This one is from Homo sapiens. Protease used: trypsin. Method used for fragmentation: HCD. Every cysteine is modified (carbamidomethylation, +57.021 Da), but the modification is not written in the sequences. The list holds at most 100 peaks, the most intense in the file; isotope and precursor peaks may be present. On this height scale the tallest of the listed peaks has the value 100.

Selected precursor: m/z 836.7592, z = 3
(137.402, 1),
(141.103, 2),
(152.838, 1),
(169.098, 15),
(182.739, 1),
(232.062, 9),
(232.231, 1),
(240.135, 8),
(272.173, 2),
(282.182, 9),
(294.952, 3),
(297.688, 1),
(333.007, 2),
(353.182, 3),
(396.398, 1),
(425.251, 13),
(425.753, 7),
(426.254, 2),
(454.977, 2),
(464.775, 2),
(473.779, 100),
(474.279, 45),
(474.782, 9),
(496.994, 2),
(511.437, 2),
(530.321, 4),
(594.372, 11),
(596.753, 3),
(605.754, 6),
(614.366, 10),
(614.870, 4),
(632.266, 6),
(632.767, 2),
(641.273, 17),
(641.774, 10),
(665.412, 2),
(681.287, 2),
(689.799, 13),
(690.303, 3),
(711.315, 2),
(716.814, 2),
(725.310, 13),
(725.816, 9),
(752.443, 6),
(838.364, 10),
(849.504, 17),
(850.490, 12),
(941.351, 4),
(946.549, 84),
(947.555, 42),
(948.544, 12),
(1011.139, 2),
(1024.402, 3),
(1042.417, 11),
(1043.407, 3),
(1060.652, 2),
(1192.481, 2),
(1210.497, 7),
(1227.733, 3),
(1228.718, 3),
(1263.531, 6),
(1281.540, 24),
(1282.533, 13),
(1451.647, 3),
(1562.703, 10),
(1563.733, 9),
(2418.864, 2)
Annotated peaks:
y(2) 272.173
y(5) 594.372
y(5)++ 297.688
y(6) 665.412
y(7) 752.443
y(8) 849.504
y(8)++ 425.251
y(9) 946.549
y(9)++ 473.779
y(10)++ 530.321
y(12) 1227.733
y(12)++ 614.366
b(8) 941.351
b(9) 1042.417
b(11) 1210.497
b(11)++ 605.754
b(12) 1281.540
b(12)++ 641.273
b(13)++ 689.799
b(14)++ 725.310
b(15) 1562.703
y(9)-H2O++ 464.775
b(9)-H2O 1024.402
b(11)-H2O 1192.481
b(11)-H2O++ 596.753
b(12)-H2O 1263.531
b(12)-H2O++ 632.266
b(13)-NH3++ 681.287
b(14)-NH3++ 716.814
internal PA-CO 141.103
internal PA 169.098
internal PAA 240.135
internal PAL 282.182
internal PPSA 353.182
y(8)++ M+1 425.753
y(8)++ M+2 426.254
y(9)++ M+1 474.279
y(9)++ M+2 474.782
y(12)++ M+1 614.870
b(12)-H2O++ M+1 632.767
b(12)++ M+1 641.774
b(13)++ M+1 690.303
b(14)++ M+1 725.816
y(9) M+1 947.555
b(12) M+1 1282.533
First choice: ENTENHSETPAAPALPPSAPPKPR - 0.99
Molecular formula: C108H170N32O37
Calculated monoisotopic mass: 2507.2405 Da
Share of listed intensity explained: 87%
Backbone bonds with an ion: 12 of 23
Protein match: Phosphatase and actin regulator 2 (PHACTR2, O75167)
Position in protein: 141-164
Species: Homo sapiens
Measured neutral mass: 2507.256 Da
Order taken from the database: E1-E8, P10-A11, P20-K22, P23-R24